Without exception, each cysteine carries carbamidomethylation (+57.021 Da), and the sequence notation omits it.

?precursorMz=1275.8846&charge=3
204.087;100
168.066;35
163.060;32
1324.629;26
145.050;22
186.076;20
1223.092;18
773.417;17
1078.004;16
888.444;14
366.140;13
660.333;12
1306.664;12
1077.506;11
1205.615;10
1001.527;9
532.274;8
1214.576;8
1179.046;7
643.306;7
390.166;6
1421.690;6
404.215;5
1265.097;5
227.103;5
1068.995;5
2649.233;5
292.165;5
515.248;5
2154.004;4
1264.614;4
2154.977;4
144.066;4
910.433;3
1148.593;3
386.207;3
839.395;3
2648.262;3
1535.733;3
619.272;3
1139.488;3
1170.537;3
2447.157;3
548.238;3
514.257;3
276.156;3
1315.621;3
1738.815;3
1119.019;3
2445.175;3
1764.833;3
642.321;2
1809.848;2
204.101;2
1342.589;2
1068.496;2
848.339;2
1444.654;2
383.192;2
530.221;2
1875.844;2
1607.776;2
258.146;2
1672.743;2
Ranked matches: {"YKPEYSAAN(HexNAc2Hex6)DTGFLDIQQQEK at M+2": "90%"}
PTMs: an N-glycan of composition HexNAc2Hex6 on N9
Matched intensity: 78%
Cleavages seen: 15 of 20
Species: Equus caballus
Residues whose order the peaks leave open: Y1-K2, P3-Y5, S6-A7, E20-K21
Assignments: 204.087 [oxonium HexNAc]; 168.066 [oxonium HexNAc-2H2O]; 1324.629 [Y1^2+]; 186.076 [oxonium HexNAc-H2O]; 1223.092 [Y0^2+]; 773.417 [y6]; 1078.004 [y19^2+ 13C]; 888.444 [y7]; 366.140 [oxonium HexHexNAc]; 660.333 [y5]; 1306.664 [y11]; 1077.506 [y19^2+]; 1205.615 [y10]; 1001.527 [y8]; 532.274 [y4]; 643.306 [y5-NH3]; 390.166 [int(PEY)]; 1421.690 [y12]; 404.215 [y3]; 227.103 [int(PE)]; 1068.995 [y19-NH3^2+]; 292.165 [b2]; 515.248 [y4-NH3]; 2154.004 [y19]; 144.066 [oxonium HexNAc fragment]; 910.433 [b8]; 1148.593 [y9]; 386.207 [y3-H2O]; 839.395 [b7]; 2648.262 [Y1]; 1535.733 [y13]; 619.272 [int(PEYSAA)]; 548.238 [int(PEYSA)]; 514.257 [y4-H2O]; 276.156 [y2]; 2445.175 [Y0]; 1764.833 [y16]; 642.321 [y5-H2O]; 1068.496 [y19-H2O^2+]; 1444.654 [b13]; 258.146 [y2-H2O]; 1672.743 [b15]

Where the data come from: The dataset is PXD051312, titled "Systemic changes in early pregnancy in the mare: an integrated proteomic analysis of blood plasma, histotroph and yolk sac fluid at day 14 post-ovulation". Material from Equus caballus was analysed. The enzyme used for digestion was trypsin. Tandem mass spectra were obtained by HCD.